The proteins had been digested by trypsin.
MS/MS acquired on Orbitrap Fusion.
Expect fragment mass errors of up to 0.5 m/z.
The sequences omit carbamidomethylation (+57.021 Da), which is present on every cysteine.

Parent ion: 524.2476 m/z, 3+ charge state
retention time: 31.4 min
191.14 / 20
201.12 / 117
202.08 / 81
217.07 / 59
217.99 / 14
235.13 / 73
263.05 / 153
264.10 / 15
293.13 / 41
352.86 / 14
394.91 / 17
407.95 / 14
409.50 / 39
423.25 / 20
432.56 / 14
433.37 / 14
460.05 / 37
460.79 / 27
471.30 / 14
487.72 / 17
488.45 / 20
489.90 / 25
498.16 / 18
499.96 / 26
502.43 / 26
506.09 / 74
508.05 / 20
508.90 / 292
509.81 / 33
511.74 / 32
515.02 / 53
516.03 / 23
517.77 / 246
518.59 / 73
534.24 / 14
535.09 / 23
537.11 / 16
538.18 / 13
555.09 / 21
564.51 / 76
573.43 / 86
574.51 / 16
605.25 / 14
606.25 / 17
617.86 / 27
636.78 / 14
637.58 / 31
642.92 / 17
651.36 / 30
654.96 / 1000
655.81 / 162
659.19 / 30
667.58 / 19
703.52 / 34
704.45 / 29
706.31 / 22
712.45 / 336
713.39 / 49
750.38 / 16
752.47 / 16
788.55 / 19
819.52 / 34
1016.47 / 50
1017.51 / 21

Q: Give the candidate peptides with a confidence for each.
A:
1. FDYEPMHIDYLK - 0.99

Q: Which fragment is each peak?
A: 654.96 is y10²⁺, 712.45 is y11²⁺, 508.90 is y8²⁺, 263.05 is b2, 573.43 is y9²⁺, 235.13 is a2, 1016.47 is y8, 651.36 is y5, 555.09 is b4, 1017.51 is y8 M+1, 423.25 is y3

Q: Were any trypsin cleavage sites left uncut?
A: Count: 0.

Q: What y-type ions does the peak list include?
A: y3, y5, y8, y9, y10 and y11.